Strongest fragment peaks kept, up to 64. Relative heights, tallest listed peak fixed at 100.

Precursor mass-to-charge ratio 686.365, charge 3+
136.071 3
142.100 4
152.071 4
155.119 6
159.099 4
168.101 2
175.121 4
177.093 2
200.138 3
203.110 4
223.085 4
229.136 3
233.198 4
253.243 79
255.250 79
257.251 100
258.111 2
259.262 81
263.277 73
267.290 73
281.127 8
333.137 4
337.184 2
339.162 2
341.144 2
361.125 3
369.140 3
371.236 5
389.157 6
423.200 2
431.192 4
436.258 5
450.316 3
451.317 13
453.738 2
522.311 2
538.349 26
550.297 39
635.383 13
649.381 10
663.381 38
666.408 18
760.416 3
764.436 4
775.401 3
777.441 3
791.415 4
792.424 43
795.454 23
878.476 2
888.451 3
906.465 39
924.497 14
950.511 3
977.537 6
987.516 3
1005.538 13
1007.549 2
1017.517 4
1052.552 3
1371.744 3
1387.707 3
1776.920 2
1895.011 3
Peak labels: b1 = 436.258 | y1 = 451.317 | y5-H2O++ = 453.738 | a2 = 522.311 | y2 = 538.349 | b2 = 550.297 | a3 = 635.383 | y3-NH3 = 649.381 | b3 = 663.381 | y3 = 666.408 | b4-NH3 = 775.401 | y4-H2O = 777.441 | b4 = 792.424 | y4 = 795.454 | a5 = 878.476 | b5-H2O = 888.451 | b5 = 906.465 | y5 = 924.497 | a6 = 977.537 | b6-H2O = 987.516 | b6 = 1005.538 | y6 = 1052.552
Best candidate: [+304.2071]-MNIENVQEEQSK[+304.2071], 99%
Elemental formula: C74[13C]14H147N19[15N]4O30S
Share of listed intensity explained: 35%
Bonds covered: 11 of 11
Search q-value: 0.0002
Protein's organism: Cricetulus griseus
Residues the ladder does not order: none

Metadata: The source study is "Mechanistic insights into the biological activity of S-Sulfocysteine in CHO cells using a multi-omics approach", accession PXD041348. Source species: Cricetulus griseus. Recorded for this sample: run type: fraction series; strain: CHO-K1 GS; material: cells; extract: tryptic peptides, high pH reversed-phase fraction; fraction: fraction 2. Enzyme used for proteolysis: trypsin. Instrument used: timsTOF Pro.